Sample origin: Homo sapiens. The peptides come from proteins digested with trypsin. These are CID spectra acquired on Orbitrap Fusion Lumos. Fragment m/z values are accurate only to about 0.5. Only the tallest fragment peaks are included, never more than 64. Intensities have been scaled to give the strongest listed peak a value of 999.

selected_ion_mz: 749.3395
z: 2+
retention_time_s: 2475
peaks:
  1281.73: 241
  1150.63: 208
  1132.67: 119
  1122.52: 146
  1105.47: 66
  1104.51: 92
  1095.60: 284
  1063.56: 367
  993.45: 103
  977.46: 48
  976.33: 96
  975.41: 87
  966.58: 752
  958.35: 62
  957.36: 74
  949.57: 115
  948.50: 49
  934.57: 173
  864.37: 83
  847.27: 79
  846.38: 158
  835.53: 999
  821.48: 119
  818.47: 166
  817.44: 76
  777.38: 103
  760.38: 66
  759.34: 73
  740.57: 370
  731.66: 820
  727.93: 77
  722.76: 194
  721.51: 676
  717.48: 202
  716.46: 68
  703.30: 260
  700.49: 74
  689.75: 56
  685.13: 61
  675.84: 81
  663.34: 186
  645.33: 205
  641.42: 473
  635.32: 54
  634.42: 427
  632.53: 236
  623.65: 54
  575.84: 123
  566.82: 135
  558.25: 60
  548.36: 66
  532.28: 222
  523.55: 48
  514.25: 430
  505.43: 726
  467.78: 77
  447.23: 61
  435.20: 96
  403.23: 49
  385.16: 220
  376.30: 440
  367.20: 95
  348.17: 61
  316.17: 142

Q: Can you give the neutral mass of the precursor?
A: 1496.664 Da, calculated as (m/z − 1.00728) × 2.

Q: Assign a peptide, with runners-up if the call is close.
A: ESWEMNSEEK(tmt)
Estimated confidence: high

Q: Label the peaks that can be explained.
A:
- y1, 376.30
- b3-H2O, 385.16
- b3, 403.23
- y2, 505.43
- b4-H2O, 514.25
- b4, 532.28
- y7++, 548.36
- y8-H2O++, 632.53
- y3, 634.42
- y8++, 641.42
- b5-H2O, 645.33
- b5, 663.34
- y9++, 685.13
- y4, 721.51
- parent-H2O++, 740.57
- b6-H2O, 759.34
- b6, 777.38
- y5-H2O, 817.44
- y5-NH3, 818.47
- y5, 835.53
- b7-H2O, 846.38
- b7-H2O isotope, 847.27
- b7, 864.37
- y6-H2O, 948.50
- y6-NH3, 949.57
- y6, 966.58
- b8-H2O, 975.41
- b8-NH3, 976.33
- b8-NH3 isotope, 977.46
- b8, 993.45
- y7, 1095.60
- b9-H2O, 1104.51
- b9, 1122.52
- y8, 1281.73

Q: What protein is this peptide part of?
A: Peptidyl-prolyl cis-trans isomerase FKBP4 (FKBP4, Q02790), residues 257 to 266.

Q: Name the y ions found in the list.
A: y1, y2, y3, y4, y5, y6, y7, y8 and y9.